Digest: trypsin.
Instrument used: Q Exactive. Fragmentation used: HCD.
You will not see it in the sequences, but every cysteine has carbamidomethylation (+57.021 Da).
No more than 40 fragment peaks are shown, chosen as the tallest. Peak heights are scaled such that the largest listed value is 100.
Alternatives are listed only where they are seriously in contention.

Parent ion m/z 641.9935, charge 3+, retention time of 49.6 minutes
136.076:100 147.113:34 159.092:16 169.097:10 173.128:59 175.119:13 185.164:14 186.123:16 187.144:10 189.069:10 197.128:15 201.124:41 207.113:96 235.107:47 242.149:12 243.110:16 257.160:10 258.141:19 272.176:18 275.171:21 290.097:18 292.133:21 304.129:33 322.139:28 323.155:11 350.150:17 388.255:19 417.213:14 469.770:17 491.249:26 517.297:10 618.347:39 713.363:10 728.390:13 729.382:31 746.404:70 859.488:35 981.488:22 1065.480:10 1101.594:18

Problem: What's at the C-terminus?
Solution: Residue: lysine (K).

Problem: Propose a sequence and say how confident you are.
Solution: AYSISSDVNQIQTEIQK [very high, 99%]

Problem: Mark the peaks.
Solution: 147.11: y1 | 275.17: y2 | 388.26: y3 | 517.30: y4 | 618.35: y5 | 746.40: y6 | 859.49: y7 | 1101.59: y9 | 235.11: b2 | 322.14: b3 | 1065.48: b10 | 257.16: y2-18 | 258.14: y2-17 | 728.39: y6-18 | 729.38: y6-17 | 304.13: b3-18 | 417.21: b4-18 | 207.11: a2 | 173.13: internal SI-28 | 201.12: internal SI | 242.15: internal QI | 243.11: internal NQ | 290.10: internal SSD | 136.08: immonium Y

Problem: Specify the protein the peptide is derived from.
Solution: Peptidase C1A papain C-terminal domain-containing protein (PSYICH_LOCUS7939, A0A9P0G9G2), residues 232 to 248.

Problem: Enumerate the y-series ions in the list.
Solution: y1, y2, y3, y4, y5, y6, y7 and y9.

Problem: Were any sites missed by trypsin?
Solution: No, none.